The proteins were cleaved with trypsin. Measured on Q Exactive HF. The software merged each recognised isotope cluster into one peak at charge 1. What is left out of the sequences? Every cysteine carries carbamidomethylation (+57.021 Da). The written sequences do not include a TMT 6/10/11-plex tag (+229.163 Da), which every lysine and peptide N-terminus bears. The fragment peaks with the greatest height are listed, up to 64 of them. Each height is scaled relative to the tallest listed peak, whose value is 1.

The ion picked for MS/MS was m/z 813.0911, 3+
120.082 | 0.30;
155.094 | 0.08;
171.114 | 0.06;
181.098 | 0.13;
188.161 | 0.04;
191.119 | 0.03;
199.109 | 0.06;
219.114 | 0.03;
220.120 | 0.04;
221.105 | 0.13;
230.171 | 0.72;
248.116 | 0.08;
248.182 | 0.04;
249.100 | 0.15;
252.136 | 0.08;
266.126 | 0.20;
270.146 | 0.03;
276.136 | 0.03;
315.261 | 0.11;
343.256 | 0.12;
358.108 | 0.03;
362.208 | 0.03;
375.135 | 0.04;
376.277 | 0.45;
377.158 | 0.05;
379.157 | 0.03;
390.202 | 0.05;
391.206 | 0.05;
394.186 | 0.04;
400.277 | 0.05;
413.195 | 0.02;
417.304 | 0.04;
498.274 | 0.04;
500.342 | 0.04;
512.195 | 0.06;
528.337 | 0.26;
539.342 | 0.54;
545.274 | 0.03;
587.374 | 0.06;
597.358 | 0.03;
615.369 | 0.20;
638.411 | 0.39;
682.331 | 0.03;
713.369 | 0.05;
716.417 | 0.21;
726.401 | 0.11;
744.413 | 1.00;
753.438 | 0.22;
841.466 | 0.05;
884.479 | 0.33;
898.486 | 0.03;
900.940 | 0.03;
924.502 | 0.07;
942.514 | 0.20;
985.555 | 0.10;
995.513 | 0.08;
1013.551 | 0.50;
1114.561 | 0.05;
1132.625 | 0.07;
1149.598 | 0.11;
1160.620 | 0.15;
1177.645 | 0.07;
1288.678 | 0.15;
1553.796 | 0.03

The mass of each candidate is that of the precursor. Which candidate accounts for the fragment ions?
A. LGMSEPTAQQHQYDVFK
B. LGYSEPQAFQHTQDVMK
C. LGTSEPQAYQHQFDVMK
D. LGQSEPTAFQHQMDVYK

Best fit: D
Matched b and y ions stand at 3 for A, 3 for B, 5 for C and 18 for D.

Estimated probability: 99%
Fragment ions:
120.08	imm. F
171.11	int(PT-CO)
181.10	int(PT-H2O)
191.12	int(AF-CO)
199.11	int(PT)
219.11	int(AF)
230.17	whole tag
252.14	int(PTA-H2O)
266.13	int(QH)
270.15	int(PTA)
276.14	int(FQ)
315.26	a1
343.26	b1
375.14	int(QMD)
376.28	y1
394.19	int(QHQ)
400.28	b2
413.20	int(FQH)
500.34	a3
512.20	int(HQMD)
528.34	b3
539.34	y2
545.27	int(PTAFQ)
587.37	a4
597.36	b4-H2O
615.37	b4
638.41	y3
682.33	int(PTAFQH)
713.37	b11++
716.42	a5
726.40	b5-H2O
744.41	b5
753.44	y4
841.47	b6
884.48	y5
924.50	b7-H2O
942.51	b7
985.56	a8
995.51	y6-NH3
1013.55	b8
1132.63	a9
1149.60	y7
1160.62	b9
1288.68	b10
1553.80	b12